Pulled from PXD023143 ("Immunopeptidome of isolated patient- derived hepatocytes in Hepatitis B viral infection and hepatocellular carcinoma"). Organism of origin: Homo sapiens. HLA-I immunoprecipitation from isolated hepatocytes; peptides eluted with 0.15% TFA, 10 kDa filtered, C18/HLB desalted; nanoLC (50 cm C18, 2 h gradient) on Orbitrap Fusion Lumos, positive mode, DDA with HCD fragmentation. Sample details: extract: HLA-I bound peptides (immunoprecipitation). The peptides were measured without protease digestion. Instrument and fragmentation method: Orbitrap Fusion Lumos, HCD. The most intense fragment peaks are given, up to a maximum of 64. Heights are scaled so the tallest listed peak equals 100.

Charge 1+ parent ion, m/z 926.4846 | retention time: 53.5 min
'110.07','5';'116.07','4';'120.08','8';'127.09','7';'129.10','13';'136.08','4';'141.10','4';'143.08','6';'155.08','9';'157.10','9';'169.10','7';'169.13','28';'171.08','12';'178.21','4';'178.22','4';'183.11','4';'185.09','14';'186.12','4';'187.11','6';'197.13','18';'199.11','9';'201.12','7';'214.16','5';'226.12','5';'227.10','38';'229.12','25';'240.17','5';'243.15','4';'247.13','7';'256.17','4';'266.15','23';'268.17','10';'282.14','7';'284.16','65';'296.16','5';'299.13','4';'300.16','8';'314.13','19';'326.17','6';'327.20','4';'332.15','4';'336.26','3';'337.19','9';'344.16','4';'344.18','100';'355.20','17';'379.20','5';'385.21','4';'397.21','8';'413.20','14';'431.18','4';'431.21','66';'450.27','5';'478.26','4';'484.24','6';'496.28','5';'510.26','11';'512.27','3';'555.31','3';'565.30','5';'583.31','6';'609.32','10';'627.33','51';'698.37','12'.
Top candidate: EVAPVSPEV
How sure: very strong
Modified residues: none; Error: +1.8 ppm; Matched intensity: 79%; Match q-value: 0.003; Measured neutral mass: 925.477 Da; Stretches of unproven order: E1-V2, E8-V9
Explained peaks: y(2) 247.13 | y(3) 344.18 | y(4) 431.21 | y(6) 627.33 | y(7) 698.37 | b(2) 229.12 | b(3) 300.16 | b(4) 397.21 | b(5) 496.28 | b(6) 583.31 | y(3)-H2O 326.17 | y(4)-H2O 413.20 | y(5)-H2O 512.27 | y(6)-H2O 609.32 | b(4)-H2O 379.20 | b(5)-H2O 478.26 | b(6)-H2O 565.30 | a(2) 201.12 | a(6) 555.31 | int. AP-CO 141.10 | int. SP-CO 157.10 | int. AP 169.10 | int. PV-CO 169.13 | int. SP 185.09 | int. VS 187.11 | int. PV 197.13 | int. PE-CO 199.11 | int. PE 227.10 | int. PVS-H2O 266.15 | int. VAP 268.17 | int. PVS 284.16 | int. SPE 314.13 | int. APVS 355.20 | int. PVSPE 510.26